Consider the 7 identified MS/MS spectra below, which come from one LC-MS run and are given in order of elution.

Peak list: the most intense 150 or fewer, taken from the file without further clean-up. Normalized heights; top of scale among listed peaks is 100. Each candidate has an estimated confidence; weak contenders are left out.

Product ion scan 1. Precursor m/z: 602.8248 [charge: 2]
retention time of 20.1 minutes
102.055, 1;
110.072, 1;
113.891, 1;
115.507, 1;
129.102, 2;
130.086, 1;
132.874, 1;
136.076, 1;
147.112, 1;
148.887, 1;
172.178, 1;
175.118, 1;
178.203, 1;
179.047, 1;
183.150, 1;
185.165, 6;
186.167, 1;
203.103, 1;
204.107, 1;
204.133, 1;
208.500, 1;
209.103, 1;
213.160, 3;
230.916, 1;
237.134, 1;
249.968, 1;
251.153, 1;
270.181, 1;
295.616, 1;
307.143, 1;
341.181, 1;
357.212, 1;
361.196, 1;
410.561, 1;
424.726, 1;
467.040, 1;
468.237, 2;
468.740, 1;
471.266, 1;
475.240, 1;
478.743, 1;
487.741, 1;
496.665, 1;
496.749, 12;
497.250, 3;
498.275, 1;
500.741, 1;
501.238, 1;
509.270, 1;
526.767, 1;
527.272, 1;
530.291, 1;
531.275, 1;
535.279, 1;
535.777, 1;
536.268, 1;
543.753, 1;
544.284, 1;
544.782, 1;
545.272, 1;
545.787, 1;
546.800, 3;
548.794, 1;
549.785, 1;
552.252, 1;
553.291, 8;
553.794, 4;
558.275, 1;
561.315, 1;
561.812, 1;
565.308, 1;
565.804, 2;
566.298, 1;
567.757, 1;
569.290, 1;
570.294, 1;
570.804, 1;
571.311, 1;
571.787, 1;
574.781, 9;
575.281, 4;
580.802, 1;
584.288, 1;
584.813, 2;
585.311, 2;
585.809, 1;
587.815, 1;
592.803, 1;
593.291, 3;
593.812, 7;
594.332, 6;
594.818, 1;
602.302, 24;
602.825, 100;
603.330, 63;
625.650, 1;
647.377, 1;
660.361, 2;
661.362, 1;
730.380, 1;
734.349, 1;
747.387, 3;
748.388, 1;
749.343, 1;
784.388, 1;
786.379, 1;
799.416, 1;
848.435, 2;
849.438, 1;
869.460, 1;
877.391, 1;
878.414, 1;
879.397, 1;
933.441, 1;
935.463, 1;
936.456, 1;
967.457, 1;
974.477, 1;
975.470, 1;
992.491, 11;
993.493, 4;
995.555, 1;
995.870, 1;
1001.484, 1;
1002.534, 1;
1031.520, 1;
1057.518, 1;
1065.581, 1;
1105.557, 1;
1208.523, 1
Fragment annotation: [(175.118, "y1"), (361.196, "y2"), (475.240, "y3"), (660.361, "y5"), (747.387, "y6"), (848.435, "y7"), (424.726, "y7++"), (935.463, "y8"), (468.237, "y8++"), (992.491, "y9"), (496.749, "y9++"), (553.291, "y10++"), (213.160, "b2"), (270.181, "b3"), (357.212, "b4"), (974.477, "y9-H2O"), (487.741, "y9-H2O++"), (544.284, "y10-H2O++"), (185.165, "a2"), (593.812, "precursor-H2O++"), (602.825, "precursor++"), (186.167, "a2 M+1"), (468.740, "y8++ M+1"), (497.250, "y9++ M+1"), (544.782, "y10-H2O++ M+1"), (553.794, "y10++ M+1"), (603.330, "precursor++ M+1"), (661.362, "y5 M+1"), (748.388, "y6 M+1"), (849.438, "y7 M+1"), (993.493, "y9 M+1")]
Best hit: VLGSTSGKNWR - 99%
Modified residues: none
Molecular formula: C52H85N17O16
Precursor mass error: -0.8 ppm
Explained intensity: 72%

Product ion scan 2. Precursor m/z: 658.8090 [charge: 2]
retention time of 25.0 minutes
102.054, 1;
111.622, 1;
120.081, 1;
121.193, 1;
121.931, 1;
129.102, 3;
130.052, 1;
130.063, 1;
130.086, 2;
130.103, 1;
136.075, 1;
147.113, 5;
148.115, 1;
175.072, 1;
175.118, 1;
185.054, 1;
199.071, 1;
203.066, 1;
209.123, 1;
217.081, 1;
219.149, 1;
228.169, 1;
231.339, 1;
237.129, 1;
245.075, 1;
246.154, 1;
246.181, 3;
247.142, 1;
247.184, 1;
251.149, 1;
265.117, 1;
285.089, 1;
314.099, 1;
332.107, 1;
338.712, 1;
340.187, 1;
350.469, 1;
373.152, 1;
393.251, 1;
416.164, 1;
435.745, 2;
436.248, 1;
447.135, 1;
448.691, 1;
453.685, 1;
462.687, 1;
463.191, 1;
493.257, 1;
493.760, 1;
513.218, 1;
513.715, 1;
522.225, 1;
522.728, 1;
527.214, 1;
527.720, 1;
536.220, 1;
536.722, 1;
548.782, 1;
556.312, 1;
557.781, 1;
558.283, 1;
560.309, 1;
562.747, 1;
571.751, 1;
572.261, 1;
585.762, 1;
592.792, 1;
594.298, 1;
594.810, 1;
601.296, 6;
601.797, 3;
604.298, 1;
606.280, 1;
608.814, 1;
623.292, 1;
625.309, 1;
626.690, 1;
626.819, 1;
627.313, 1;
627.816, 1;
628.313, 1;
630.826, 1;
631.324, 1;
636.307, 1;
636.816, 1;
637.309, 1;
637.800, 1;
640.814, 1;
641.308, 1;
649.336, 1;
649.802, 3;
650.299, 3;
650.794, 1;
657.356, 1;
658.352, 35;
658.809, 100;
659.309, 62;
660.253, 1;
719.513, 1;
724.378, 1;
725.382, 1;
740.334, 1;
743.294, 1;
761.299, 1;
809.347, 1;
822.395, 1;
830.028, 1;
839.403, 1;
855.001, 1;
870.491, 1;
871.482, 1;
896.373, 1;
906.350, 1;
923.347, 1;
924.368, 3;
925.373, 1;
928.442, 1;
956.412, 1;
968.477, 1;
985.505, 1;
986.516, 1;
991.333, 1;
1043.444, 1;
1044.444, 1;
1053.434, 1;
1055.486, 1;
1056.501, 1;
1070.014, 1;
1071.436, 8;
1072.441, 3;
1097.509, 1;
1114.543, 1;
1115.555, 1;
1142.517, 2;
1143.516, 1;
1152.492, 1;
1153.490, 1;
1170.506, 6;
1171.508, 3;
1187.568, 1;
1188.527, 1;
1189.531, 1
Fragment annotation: [(147.113, "y1"), (246.181, "y2"), (393.251, "y3"), (556.312, "y4"), (870.491, "y7"), (435.745, "y7++"), (985.505, "y8"), (493.257, "y8++"), (1114.543, "y9"), (557.781, "y9++"), (601.296, "y10++"), (203.066, "b2"), (332.107, "b3"), (447.135, "b4"), (761.299, "b7"), (924.368, "b8"), (462.687, "b8++"), (1071.436, "b9"), (536.220, "b9++"), (1170.506, "b10"), (585.762, "b10++"), (129.102, "y1-H2O"), (130.086, "y1-NH3"), (228.169, "y2-H2O"), (968.477, "y8-NH3"), (548.782, "y9-H2O++"), (185.054, "b2-H2O"), (314.099, "b3-H2O"), (743.294, "b7-H2O"), (906.350, "b8-H2O"), (453.685, "b8-H2O++"), (1053.434, "b9-H2O"), (527.214, "b9-H2O++"), (1152.492, "b10-H2O"), (1153.490, "b10-NH3"), (175.072, "a2"), (896.373, "a8"), (1043.444, "a9"), (1142.517, "a10"), (649.802, "precursor-H2O++"), (658.809, "precursor++"), (199.071, "int SE-H2O"), (217.081, "int SE"), (219.149, "int FV-CO"), (245.075, "int ED"), (247.142, "int FV"), (265.117, "int TY"), (102.054, "E immonium"), (120.081, "F immonium"), (136.075, "Y immonium"), (148.115, "y1 M+1"), (247.184, "y2 M+1"), (436.248, "y7++ M+1"), (463.191, "b8++ M+1"), (493.760, "y8++ M+1"), (527.720, "b9-H2O++ M+1"), (536.722, "b9++ M+1"), (558.283, "y9++ M+1"), (601.797, "y10++ M+1"), (650.299, "precursor-H2O++ M+1"), (659.309, "precursor++ M+1"), (925.373, "b8 M+1"), (986.516, "y8 M+1"), (1044.444, "a9 M+1"), (1072.441, "b9 M+1"), (1115.555, "y9 M+1"), (1143.516, "a10 M+1"), (1171.508, "b10 M+1")]
Best hit: DSEDGRTYFVK - 99%
Modified residues: none
Molecular formula: C57H85N15O21
Precursor mass error: -0.8 ppm
Explained intensity: 82%

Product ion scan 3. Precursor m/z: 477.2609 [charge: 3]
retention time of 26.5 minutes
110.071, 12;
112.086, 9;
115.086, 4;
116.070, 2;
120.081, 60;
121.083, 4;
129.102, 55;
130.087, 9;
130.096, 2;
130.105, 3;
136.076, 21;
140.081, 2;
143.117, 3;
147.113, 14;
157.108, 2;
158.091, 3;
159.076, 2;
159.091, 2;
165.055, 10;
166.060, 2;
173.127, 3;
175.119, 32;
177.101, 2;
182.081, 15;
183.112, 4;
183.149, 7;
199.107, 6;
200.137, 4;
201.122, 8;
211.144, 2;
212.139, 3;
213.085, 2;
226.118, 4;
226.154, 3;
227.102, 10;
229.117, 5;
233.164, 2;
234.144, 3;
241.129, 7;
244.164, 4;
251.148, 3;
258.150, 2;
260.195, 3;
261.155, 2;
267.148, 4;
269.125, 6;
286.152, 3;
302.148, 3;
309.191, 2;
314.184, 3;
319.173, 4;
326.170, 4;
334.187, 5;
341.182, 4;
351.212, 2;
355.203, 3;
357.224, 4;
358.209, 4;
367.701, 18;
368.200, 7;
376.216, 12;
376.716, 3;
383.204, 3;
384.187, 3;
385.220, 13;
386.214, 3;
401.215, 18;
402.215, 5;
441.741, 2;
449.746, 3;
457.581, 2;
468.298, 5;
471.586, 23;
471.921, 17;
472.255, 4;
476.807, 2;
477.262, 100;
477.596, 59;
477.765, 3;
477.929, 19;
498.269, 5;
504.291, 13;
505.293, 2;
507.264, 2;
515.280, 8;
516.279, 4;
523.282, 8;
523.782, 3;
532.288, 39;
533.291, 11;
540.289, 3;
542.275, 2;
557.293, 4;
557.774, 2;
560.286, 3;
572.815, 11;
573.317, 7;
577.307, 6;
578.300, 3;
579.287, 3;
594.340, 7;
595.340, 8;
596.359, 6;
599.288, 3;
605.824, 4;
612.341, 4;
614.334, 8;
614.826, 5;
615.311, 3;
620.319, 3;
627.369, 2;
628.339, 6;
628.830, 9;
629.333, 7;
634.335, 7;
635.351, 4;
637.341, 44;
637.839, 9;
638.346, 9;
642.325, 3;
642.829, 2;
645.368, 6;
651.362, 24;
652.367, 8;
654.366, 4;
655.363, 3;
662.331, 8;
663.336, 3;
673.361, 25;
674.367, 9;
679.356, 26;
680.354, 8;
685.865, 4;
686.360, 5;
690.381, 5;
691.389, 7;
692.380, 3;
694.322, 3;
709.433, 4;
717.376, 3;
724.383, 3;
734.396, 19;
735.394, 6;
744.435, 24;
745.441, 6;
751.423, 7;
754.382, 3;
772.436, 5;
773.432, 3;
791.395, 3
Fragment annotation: [(175.119, "y1"), (401.215, "y3"), (654.366, "y5"), (751.423, "y6"), (376.216, "y6++"), (449.746, "y7++"), (523.282, "y8++"), (572.815, "y9++"), (637.341, "y10++"), (286.152, "b2"), (385.220, "b3"), (532.288, "b4"), (679.356, "b5"), (515.280, "b8++"), (628.339, "b10++"), (157.108, "y1-H2O"), (158.091, "y1-NH3"), (383.204, "y3-H2O"), (384.187, "y3-NH3"), (540.289, "y4-NH3"), (319.173, "y5-NH3++"), (734.396, "y6-NH3"), (367.701, "y6-NH3++"), (628.830, "y10-NH3++"), (269.125, "b2-NH3"), (662.331, "b5-NH3"), (357.224, "a3"), (504.291, "a4"), (651.362, "a5"), (471.586, "precursor-NH3+++"), (477.262, "precursor+++"), (199.107, "int PE-CO"), (201.122, "int EV-CO"), (227.102, "int PE"), (229.117, "int EV"), (351.212, "int PPR"), (577.307, "int PPRPE"), (112.086, "R-NH3 immonium"), (120.081, "F immonium"), (121.083, "F immonium M+1"), (368.200, "y6-NH3++ M+1"), (376.716, "y6++ M+1"), (402.215, "y3 M+1"), (471.921, "precursor-NH3+++ M+1"), (472.255, "precursor-NH3+++ M+2"), (477.596, "precursor+++ M+1"), (477.929, "precursor+++ M+2"), (505.293, "a4 M+1"), (523.782, "y8++ M+1"), (533.291, "b4 M+1"), (573.317, "y9++ M+1"), (629.333, "y10-NH3++ M+1"), (637.839, "y10++ M+1"), (638.346, "y10++ M+2"), (652.367, "a5 M+1"), (663.336, "b5-NH3 M+1"), (680.354, "b5 M+1"), (735.394, "y6-NH3 M+1")]
Best hit: REVFFPPRPER - 99%
Modified residues: none
Molecular formula: C66H100N20O16
Precursor mass error: -1.2 ppm
Explained intensity: 61%

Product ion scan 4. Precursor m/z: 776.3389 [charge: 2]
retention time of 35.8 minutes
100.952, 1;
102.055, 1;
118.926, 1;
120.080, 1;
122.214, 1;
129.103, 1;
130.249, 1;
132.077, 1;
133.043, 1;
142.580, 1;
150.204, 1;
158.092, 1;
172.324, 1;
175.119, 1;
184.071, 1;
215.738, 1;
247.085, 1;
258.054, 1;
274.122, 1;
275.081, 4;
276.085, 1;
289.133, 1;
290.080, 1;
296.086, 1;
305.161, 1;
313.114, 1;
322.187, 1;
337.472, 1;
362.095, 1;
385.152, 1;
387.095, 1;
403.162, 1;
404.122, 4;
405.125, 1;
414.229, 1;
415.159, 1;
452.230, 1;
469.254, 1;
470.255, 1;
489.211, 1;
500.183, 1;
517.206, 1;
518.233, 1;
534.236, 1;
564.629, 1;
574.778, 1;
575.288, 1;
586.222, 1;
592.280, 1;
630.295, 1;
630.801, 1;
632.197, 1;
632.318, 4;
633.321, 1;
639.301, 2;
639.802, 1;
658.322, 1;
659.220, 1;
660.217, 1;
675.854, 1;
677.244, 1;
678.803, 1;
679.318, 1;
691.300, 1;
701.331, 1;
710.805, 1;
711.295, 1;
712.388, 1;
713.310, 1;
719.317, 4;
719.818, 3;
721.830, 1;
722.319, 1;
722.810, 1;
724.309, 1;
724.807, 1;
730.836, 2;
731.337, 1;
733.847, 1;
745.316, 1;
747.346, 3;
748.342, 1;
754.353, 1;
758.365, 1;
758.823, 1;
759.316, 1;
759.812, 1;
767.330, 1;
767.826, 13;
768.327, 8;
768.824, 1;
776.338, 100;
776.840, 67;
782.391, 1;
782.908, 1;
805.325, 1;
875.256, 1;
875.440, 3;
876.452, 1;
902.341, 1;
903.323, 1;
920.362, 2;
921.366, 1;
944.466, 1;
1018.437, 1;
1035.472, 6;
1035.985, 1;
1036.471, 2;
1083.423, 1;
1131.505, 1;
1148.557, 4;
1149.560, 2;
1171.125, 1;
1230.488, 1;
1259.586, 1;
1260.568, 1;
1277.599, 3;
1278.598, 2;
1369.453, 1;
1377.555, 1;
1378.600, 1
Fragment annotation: [(175.119, "y1"), (322.187, "y2"), (469.254, "y3"), (632.318, "y4"), (747.346, "y5"), (875.440, "y6"), (1035.472, "y7"), (518.233, "y7++"), (1148.557, "y8"), (574.778, "y8++"), (1277.599, "y9"), (639.301, "y9++"), (719.317, "y10++"), (275.081, "b2"), (404.122, "b3"), (517.206, "b4"), (677.244, "b5"), (805.325, "b6"), (920.362, "b7"), (1083.423, "b8"), (1230.488, "b9"), (1377.555, "b10"), (158.092, "y1-NH3"), (305.161, "y2-NH3"), (452.230, "y3-NH3"), (1018.437, "y7-NH3"), (1259.586, "y9-H2O"), (1260.568, "y9-NH3"), (630.295, "y9-H2O++"), (710.805, "y10-NH3++"), (258.054, "b2-NH3"), (387.095, "b3-NH3"), (500.183, "b4-NH3"), (659.220, "b5-H2O"), (660.217, "b5-NH3"), (902.341, "b7-H2O"), (903.323, "b7-NH3"), (247.085, "a2"), (489.211, "a4"), (767.330, "precursor-H2O++"), (767.826, "precursor-NH3++"), (776.338, "precursor++"), (274.122, "int LC(cam)"), (289.133, "int C(cam)K"), (290.080, "int C(cam)E"), (385.152, "int C(cam)EL-H2O"), (403.162, "int C(cam)EL"), (102.055, "E immonium"), (120.080, "F immonium"), (133.043, "C(cam) immonium"), (276.085, "b2 M+1"), (405.125, "b3 M+1"), (470.255, "y3 M+1"), (630.801, "y9-H2O++ M+1"), (633.321, "y4 M+1"), (639.802, "y9++ M+1"), (719.818, "y10++ M+1"), (768.327, "precursor-NH3++ M+1"), (768.824, "precursor-NH3++ M+2"), (776.840, "precursor++ M+1"), (921.366, "b7 M+1"), (1036.471, "y7 M+1"), (1149.560, "y8 M+1"), (1278.598, "y9 M+1")]
Best hit: NC(cam)ELC(cam)KDYFFR - 99%
Modified residues: carbamidomethylation on C2 and carbamidomethylation on C5
Molecular formula: C68H98N18O20S2
Precursor mass error: -0.9 ppm
Explained intensity: 93%

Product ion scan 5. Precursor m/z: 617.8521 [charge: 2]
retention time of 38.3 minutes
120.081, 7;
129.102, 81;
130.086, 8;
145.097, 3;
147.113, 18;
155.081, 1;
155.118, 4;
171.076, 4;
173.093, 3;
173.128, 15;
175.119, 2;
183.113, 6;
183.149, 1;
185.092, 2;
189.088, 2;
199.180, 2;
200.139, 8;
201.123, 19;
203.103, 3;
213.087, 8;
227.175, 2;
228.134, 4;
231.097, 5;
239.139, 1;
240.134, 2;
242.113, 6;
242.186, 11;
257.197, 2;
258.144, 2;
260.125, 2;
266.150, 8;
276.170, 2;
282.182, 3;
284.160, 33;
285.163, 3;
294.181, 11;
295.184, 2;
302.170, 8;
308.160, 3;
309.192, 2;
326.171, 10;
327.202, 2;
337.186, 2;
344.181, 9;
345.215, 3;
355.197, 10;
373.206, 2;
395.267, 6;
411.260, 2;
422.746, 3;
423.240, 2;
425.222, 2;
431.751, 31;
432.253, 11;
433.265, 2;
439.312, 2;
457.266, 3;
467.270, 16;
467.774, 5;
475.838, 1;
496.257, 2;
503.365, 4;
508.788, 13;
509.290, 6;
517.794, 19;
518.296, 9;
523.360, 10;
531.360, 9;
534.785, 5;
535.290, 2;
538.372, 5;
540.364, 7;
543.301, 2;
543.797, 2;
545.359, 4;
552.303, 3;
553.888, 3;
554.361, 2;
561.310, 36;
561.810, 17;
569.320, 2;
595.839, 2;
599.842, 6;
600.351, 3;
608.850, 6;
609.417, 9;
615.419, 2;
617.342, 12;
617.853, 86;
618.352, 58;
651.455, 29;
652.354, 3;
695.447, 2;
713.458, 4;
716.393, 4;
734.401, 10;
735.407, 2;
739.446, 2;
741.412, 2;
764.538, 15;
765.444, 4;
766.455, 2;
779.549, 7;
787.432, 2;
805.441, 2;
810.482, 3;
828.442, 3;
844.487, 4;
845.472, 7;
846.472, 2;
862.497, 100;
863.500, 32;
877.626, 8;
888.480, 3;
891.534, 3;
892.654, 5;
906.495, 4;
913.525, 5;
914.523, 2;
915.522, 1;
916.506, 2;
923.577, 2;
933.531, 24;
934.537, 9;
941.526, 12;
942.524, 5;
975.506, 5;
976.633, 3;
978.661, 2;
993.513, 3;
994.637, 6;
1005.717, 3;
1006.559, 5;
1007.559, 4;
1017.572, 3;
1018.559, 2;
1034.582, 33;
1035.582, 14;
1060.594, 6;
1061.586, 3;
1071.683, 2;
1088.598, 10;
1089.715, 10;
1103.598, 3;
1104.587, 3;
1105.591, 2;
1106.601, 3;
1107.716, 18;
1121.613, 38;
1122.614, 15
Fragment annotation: [(147.113, "y1"), (294.181, "y2"), (425.222, "y3"), (496.257, "y4"), (652.354, "y5"), (765.444, "y6"), (862.497, "y7"), (431.751, "y7++"), (933.531, "y8"), (467.270, "y8++"), (1034.582, "y9"), (517.794, "y9++"), (1121.613, "y10"), (561.310, "y10++"), (201.123, "b2"), (302.170, "b3"), (373.206, "b4"), (739.446, "b7"), (810.482, "b8"), (941.526, "b9"), (1088.598, "b10"), (129.102, "y1-H2O"), (130.086, "y1-NH3"), (276.170, "y2-H2O"), (845.472, "y7-NH3"), (423.240, "y7-NH3++"), (916.506, "y8-NH3"), (508.788, "y9-H2O++"), (1103.598, "y10-H2O"), (1104.587, "y10-NH3"), (552.303, "y10-H2O++"), (183.113, "b2-H2O"), (284.160, "b3-H2O"), (355.197, "b4-H2O"), (173.128, "a2"), (345.215, "a4"), (913.525, "a9"), (1060.594, "a10"), (608.850, "precursor-H2O++"), (617.853, "precursor++"), (145.097, "int TA-CO"), (155.081, "int TA-H2O"), (171.076, "int ST-H2O"), (173.093, "int TA"), (189.088, "int ST"), (242.113, "int STA-H2O"), (260.125, "int STA"), (282.182, "int APL"), (569.320, "int PLRAM"), (716.393, "int PLRAMF"), (120.081, "F immonium"), (285.163, "b3-H2O M+1"), (295.184, "y2 M+1"), (432.253, "y7++ M+1"), (467.774, "y8++ M+1"), (509.290, "y9-H2O++ M+1"), (518.296, "y9++ M+1"), (561.810, "y10++ M+1"), (618.352, "precursor++ M+1"), (846.472, "y7-NH3 M+1"), (863.500, "y7 M+1"), (914.523, "a9 M+1"), (915.522, "a9 M+2"), (934.537, "y8 M+1"), (942.524, "b9 M+1"), (1035.582, "y9 M+1"), (1105.591, "y10-NH3 M+1"), (1106.601, "y10-NH3 M+2"), (1122.614, "y10 M+1")]
Best hit: ISTAPLRAMFK - 99%
Modified residues: none
Molecular formula: C56H95N15O14S
Precursor mass error: -0.6 ppm
Explained intensity: 71%

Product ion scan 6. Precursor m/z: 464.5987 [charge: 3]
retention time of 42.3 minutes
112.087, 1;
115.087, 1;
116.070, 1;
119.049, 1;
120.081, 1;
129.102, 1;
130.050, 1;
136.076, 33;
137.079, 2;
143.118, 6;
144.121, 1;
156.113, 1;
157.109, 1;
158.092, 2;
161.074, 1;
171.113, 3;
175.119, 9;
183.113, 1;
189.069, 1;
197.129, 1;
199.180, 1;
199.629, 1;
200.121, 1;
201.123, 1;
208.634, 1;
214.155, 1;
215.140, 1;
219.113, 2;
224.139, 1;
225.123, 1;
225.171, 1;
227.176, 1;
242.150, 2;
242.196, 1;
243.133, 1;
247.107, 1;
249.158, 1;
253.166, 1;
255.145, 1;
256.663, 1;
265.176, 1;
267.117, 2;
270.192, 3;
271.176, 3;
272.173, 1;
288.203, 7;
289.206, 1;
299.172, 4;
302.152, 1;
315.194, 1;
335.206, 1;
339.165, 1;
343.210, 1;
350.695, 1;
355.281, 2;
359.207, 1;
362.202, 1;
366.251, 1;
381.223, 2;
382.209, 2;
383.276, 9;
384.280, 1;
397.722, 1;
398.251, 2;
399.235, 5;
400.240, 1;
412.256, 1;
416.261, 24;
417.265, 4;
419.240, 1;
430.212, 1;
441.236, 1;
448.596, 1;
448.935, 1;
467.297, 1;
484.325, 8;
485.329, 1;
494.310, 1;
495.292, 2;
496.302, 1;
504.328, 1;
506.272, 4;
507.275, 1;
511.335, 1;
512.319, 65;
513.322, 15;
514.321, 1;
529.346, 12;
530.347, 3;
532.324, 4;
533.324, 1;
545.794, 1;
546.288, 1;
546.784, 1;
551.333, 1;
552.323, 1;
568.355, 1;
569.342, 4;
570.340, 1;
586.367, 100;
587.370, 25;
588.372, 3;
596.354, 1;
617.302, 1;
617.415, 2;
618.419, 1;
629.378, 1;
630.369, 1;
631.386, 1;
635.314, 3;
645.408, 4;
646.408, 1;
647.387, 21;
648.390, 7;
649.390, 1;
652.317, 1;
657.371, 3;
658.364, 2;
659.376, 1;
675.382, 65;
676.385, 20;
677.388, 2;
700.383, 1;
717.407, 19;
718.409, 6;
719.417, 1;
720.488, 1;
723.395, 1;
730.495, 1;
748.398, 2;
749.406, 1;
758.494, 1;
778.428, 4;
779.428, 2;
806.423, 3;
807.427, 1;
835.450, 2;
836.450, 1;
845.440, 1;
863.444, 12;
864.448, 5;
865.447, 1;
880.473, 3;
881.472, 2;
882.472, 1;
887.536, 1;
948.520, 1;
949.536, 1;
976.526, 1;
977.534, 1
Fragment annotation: [(175.119, "y1"), (288.203, "y2"), (416.261, "y3"), (208.634, "y3++"), (529.346, "y4"), (265.176, "y4++"), (586.367, "y5"), (717.407, "y6"), (359.207, "y6++"), (880.473, "y7"), (270.192, "b2"), (383.276, "b3"), (512.319, "b4"), (256.663, "b4++"), (675.382, "b5"), (806.423, "b6"), (863.444, "b7"), (976.526, "b8"), (157.109, "y1-H2O"), (158.092, "y1-NH3"), (271.176, "y2-NH3"), (398.251, "y3-H2O"), (399.235, "y3-NH3"), (200.121, "y3-NH3++"), (511.335, "y4-H2O"), (569.342, "y5-NH3"), (700.383, "y6-NH3"), (350.695, "y6-NH3++"), (253.166, "b2-NH3"), (366.251, "b3-NH3"), (494.310, "b4-H2O"), (495.292, "b4-NH3"), (657.371, "b5-H2O"), (845.440, "b7-H2O"), (242.196, "a2"), (355.281, "a3"), (484.325, "a4"), (647.387, "a5"), (778.428, "a6"), (835.450, "a7"), (143.118, "int GL-CO"), (161.074, "int MG-CO"), (171.113, "int GL"), (189.069, "int MG"), (199.180, "int LL-CO"), (214.155, "int LQ-CO"), (215.140, "int LE-CO"), (225.123, "int LE-H2O"), (227.176, "int LL"), (242.150, "int LQ"), (243.133, "int LE"), (299.172, "int GLQ"), (302.152, "int MGL"), (412.256, "int GLQL"), (430.212, "int MGLQ"), (112.087, "R-NH3 immonium"), (136.076, "Y immonium"), (137.079, "Y immonium M+1"), (144.121, "int GL-CO M+1"), (289.206, "y2 M+1"), (384.280, "b3 M+1"), (400.240, "y3-NH3 M+1"), (417.265, "y3 M+1"), (485.329, "a4 M+1"), (513.322, "b4 M+1"), (514.321, "b4 M+2"), (530.347, "y4 M+1"), (570.340, "y5-NH3 M+1"), (587.370, "y5 M+1"), (588.372, "y5 M+2"), (648.390, "a5 M+1"), (649.390, "a5 M+2"), (676.385, "b5 M+1"), (677.388, "b5 M+2"), (718.409, "y6 M+1"), (719.417, "y6 M+2"), (779.428, "a6 M+1"), (807.427, "b6 M+1"), (836.450, "a7 M+1"), (864.448, "b7 M+1"), (865.447, "b7 M+2"), (881.472, "y7 M+1"), (882.472, "y7 M+2"), (977.534, "b8 M+1")]
Best hit: RLLEYMGLQLR - 99%
Modified residues: none
Molecular formula: C62H106N18O16S
Precursor mass error: -0.9 ppm
Explained intensity: 89%

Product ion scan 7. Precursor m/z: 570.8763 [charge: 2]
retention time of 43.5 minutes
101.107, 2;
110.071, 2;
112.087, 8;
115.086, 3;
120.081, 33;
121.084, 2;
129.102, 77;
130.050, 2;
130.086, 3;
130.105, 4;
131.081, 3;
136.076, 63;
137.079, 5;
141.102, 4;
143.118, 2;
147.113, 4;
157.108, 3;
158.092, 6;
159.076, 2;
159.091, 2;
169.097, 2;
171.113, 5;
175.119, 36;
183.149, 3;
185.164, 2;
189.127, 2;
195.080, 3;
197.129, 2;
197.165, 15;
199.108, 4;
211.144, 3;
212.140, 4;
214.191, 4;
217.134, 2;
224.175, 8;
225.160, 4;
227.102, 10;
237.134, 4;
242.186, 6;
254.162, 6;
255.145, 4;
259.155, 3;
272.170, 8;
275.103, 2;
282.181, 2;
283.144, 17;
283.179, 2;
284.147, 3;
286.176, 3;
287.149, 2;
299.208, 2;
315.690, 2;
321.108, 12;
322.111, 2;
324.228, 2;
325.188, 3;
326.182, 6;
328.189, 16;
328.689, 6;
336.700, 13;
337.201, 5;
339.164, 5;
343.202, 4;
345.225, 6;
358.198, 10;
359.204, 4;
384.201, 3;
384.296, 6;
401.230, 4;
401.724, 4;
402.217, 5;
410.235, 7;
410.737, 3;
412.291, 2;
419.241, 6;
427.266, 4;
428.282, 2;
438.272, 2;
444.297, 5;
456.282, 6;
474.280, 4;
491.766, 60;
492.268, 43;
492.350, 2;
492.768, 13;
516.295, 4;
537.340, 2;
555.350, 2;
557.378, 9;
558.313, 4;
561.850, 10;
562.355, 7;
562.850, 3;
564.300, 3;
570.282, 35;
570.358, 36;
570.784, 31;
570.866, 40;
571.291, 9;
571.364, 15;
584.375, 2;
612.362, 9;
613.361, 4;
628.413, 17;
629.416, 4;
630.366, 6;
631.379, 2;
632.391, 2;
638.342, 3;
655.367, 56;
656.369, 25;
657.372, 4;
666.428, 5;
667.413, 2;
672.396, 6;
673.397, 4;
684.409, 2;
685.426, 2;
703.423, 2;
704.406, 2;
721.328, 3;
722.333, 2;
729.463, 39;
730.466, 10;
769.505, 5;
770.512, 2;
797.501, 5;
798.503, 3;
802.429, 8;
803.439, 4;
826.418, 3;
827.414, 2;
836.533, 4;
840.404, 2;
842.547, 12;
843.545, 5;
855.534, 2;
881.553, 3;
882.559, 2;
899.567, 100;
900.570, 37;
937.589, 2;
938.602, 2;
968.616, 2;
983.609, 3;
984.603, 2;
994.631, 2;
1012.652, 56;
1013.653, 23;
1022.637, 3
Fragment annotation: [(175.119, "y1"), (345.225, "y3"), (444.297, "y4"), (557.378, "y5"), (628.413, "y6"), (729.463, "y7"), (842.547, "y8"), (899.567, "y9"), (1012.652, "y10"), (242.186, "b2"), (299.208, "b3"), (412.291, "b4"), (584.375, "b6"), (157.108, "y1-H2O"), (158.092, "y1-NH3"), (427.266, "y4-NH3"), (881.553, "y9-H2O"), (994.631, "y10-H2O"), (224.175, "b2-H2O"), (225.160, "b2-NH3"), (282.181, "b3-NH3"), (836.533, "b9-NH3"), (101.107, "a1"), (214.191, "a2"), (384.296, "a4"), (286.176, "int LTA"), (112.087, "R-NH3 immonium"), (629.416, "y6 M+1"), (730.466, "y7 M+1"), (843.545, "y8 M+1"), (882.559, "y9-H2O M+1"), (900.570, "y9 M+1"), (1013.653, "y10 M+1")]
Best hit: KLGLTALVGLR - 99%
Modified residues: none
Molecular formula: C52H97N15O13
Precursor mass error: -0.9 ppm
Explained intensity: 31%

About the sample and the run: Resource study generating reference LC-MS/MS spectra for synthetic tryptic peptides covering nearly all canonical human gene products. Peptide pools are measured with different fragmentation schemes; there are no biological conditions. Sample details: run type: standard. Method used for fragmentation: HCD. No biological sample was used; the peptides were synthesised.